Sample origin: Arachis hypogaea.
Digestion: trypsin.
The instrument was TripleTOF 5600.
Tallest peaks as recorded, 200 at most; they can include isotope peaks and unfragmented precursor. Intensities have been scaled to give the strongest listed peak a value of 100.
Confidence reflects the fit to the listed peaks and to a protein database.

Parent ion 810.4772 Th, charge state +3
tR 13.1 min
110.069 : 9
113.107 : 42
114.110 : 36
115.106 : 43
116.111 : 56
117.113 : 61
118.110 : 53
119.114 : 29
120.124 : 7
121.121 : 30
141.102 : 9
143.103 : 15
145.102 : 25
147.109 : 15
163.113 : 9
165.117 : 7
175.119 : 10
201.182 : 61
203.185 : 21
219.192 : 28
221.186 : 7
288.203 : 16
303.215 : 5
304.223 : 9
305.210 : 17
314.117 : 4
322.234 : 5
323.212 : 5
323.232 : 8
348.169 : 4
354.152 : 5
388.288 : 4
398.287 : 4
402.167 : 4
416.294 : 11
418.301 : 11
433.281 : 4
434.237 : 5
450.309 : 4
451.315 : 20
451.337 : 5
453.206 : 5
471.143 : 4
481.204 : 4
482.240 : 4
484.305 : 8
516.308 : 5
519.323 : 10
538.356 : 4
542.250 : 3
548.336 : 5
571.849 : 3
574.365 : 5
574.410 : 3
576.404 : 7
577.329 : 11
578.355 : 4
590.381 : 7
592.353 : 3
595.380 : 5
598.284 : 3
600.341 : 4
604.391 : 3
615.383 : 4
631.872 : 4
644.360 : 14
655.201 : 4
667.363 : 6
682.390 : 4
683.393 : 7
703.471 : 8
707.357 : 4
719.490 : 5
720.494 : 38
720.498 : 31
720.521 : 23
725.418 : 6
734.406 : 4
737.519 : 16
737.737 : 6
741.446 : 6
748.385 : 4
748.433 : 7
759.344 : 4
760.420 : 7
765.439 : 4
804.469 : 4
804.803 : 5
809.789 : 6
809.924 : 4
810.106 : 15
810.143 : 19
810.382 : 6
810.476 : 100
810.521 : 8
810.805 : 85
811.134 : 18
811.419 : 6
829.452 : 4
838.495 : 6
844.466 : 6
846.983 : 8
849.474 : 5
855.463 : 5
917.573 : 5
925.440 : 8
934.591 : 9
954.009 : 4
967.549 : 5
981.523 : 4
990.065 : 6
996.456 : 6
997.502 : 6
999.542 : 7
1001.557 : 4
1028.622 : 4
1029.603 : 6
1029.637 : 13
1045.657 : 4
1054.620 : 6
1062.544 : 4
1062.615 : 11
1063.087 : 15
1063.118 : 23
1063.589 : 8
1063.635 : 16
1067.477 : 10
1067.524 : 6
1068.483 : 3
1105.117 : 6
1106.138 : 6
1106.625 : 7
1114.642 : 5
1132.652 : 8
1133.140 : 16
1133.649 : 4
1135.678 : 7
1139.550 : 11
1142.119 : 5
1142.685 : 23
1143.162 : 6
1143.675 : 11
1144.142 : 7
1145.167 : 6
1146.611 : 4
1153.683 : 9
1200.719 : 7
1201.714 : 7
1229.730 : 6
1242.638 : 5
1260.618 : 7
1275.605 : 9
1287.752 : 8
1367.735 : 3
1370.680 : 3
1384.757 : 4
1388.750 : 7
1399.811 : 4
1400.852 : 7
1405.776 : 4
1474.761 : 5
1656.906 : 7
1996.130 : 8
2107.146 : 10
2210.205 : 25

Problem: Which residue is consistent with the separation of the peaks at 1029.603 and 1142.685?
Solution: Taking the difference yields 113.082, in agreement with leucine or isoleucine (L/I), residue mass 113.084.

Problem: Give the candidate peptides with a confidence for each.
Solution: [iTRAQ8plex]-K[iTRAQ8plex]YELSHEVDLRK[iTRAQ8plex] (0.99)

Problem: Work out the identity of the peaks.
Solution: 810.476 precursor^3, 810.805 precursor^3 M+1, 117.113 reporter, 116.111 reporter, 118.110 reporter, 115.106 reporter, 113.107 reporter, 114.110 reporter, 720.498 y3, 121.121 reporter, 119.114 reporter, 1142.685 b4, 451.315 y1, 811.134 precursor^3 M+2, 305.210 whole tag, 1063.635 y6, 737.519 b1, 644.360 y8^2, 110.069 immonium H, 934.591 y5, 1287.752 y8, 703.471 y3-NH3, 590.381 y2-NH3, 748.433 b7^2, 1201.714 y7 M+1, 1200.719 y7, 1229.730 b5, 990.065 b11^2, 1029.603 b3, 855.463 b9^2, 917.573 y5-NH3, 804.803 precursor-H2O^3 M+1, 765.439 y10^2, 804.469 precursor-H2O^3, 571.849 b4^2